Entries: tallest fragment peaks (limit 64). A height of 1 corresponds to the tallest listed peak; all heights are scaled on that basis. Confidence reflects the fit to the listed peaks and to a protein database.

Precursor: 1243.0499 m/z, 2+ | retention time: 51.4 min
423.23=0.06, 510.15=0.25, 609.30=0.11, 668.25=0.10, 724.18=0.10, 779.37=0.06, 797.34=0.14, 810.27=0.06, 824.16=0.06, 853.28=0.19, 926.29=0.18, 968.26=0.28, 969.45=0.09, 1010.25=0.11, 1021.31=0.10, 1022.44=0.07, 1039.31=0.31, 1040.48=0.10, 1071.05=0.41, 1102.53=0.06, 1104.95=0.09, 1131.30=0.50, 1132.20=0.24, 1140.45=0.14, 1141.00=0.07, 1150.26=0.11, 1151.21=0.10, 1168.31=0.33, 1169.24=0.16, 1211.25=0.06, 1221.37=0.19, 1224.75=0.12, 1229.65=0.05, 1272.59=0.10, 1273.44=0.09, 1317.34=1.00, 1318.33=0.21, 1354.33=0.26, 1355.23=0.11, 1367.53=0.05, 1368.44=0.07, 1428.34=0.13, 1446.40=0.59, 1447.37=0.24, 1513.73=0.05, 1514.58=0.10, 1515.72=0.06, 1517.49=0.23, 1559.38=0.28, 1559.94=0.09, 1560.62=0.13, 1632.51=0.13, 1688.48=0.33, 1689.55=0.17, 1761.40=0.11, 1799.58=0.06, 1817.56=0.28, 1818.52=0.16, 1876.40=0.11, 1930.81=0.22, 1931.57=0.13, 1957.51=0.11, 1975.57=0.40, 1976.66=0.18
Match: TQDPILEELEADYDEDVSFEK
P(correct): 90%
Modifications: none; Calculated mass: 2484.1068 Da; Precursor error: -8.7 ppm; Share of listed intensity explained: 79%; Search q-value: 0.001; From protein: Thioredoxin (trxA2, Q9HMD0); Measured neutral mass: 2484.085 Da; Residues the ladder does not order: T1-D3, P4-I5, A11-D12, F19-K21
Peaks accounted for: 423.23 y3 +FEK; 510.15 y4 +S; 609.30 y5 +V; 724.18 y6 +D; 853.28 y7 +E; 968.26 y8 +D; 1131.30 y9 +Y; 1317.34 y11 +AD; 1446.40 y12 +E; 1559.38 y13 +L; 1688.48 y14 +E; 1817.56 y15 +E; 1930.81 y16 +L; 1071.05 y18++ +PI; 668.25 b6; 797.34 b7 +E; 926.29 b8 +E; 1039.31 b9 +L; 1168.31 b10 +E; 1354.33 b12 +AD; 1517.49 b13 +Y; 1632.51 b14 +D; 1975.57 b17 +EDV; 1428.34 y12-H2O; 1799.58 y15-H2O; 779.37 b7-H2O; 1021.31 b9-H2O; 1221.37 b11-H2O; 969.45 y8 iso1; 1040.48 b9 iso1; 1132.20 y9 iso1; 1169.24 b10 iso1; 1318.33 y11 iso1; 1355.23 b12 iso1; 1447.37 y12 iso1; 1689.55 y14 iso1; 1818.52 y15 iso1; 1976.66 b17 iso1

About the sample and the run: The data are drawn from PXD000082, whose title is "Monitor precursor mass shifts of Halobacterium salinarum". The study covers Halobacterium salinarum and Homo sapiens. The study monitors systematic precursor mass shifts in high-resolution LC-MS/MS proteomics data, using tryptic digests of Halobacterium salinarum NRC-1 lysates, including a gas vesicle-depleted lysate, and human lung adenocarcinoma cell line lysates. This run is a gas vesicle-depleted lysate of H. salinarum NRC-1. Sample conditions: strain: NRC-1; material: gas vesicle-depleted cell lysate; medium: complex Halobacterium medium with trace metals (CM+). Digestion: trypsin. Instrument and fragmentation method: LTQ Orbitrap, CID. MS2 resolution: low (0.5 m/z tolerance).